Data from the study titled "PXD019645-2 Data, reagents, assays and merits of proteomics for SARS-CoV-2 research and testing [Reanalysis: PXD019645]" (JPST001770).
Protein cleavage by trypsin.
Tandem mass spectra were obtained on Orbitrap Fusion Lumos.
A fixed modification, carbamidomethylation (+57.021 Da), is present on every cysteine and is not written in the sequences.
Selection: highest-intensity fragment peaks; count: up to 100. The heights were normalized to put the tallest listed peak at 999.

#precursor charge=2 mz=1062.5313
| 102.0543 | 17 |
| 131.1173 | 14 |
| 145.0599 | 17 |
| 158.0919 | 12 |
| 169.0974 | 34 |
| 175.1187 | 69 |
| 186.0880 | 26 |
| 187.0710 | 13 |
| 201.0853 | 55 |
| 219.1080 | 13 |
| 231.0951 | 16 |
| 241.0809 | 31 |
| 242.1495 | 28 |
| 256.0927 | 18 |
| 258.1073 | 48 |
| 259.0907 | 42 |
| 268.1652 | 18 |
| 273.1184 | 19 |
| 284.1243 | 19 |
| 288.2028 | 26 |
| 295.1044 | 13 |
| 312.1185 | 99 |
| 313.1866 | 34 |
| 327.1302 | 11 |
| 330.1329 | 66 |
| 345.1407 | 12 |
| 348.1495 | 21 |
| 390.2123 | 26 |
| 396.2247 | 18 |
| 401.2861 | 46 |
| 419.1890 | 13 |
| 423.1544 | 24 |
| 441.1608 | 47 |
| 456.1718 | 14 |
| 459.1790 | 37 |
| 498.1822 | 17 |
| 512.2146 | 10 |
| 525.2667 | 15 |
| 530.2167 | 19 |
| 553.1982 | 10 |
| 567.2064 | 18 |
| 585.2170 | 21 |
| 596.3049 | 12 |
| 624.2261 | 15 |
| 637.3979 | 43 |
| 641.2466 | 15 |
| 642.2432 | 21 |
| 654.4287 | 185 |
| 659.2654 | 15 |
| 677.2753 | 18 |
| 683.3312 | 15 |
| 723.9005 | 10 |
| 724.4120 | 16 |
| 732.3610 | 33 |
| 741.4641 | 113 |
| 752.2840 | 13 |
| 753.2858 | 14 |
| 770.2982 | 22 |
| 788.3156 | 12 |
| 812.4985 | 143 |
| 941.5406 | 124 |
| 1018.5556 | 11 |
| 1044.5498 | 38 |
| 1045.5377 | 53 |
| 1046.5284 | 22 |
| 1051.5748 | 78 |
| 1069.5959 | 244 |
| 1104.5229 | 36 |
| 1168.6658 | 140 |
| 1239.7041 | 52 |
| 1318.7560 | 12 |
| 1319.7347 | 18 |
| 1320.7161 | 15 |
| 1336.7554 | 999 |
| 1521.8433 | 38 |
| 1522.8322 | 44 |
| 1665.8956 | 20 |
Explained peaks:
mz,ion
1336.7554,y13
1069.5959,y10
654.4287,y6
812.4985,y8
1168.6658,y11
941.5406,y9
741.4641,y7
312.1185,b3-H2O
175.1187,y1
330.1329,b3
201.0853,internal EA
1239.7041,y12
258.1073,internal QE
441.1608,b4-H2O
401.2861,y3
637.3979,y6-NH3
259.0907,b2
1521.8433,y15
169.0974,internal PA
241.0809,b2-H2O
186.0880,internal GQ
288.2028,y2
770.2982,b8-H2O
642.2432,b7-H2O
585.2170,b6-H2O
1665.8956,y17
273.1184,internal SGQ
268.1652,internal PAV
1319.7347,y13-NH3
396.2247,internal QPAV
145.0599,internal GS
102.0543,a1
498.1822,b5-H2O
231.0951,a2
525.2667,internal PAVQE
187.0710,internal EG
158.0919,y1-NH3
1318.7560,y13-H2O
345.1407,internal AEGS
596.3049,internal PAVQEA
723.9005,y14-H2O 2+
Best candidate: EEAEGSGQPAVQEASPGVLLR (0.99)
Modified residues: none | Molecular formula: C89H146N26O34 | Calculated monoisotopic mass: 2123.0495 Da | Precursor mass error: -0.7 ppm | Explained intensity: 79% | Bond coverage: 15 of 20 | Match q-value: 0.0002 | Observed mass: 2123.048 Da | Order not fixed by the main ion series: G5-S6, G7-Q8, P16-V18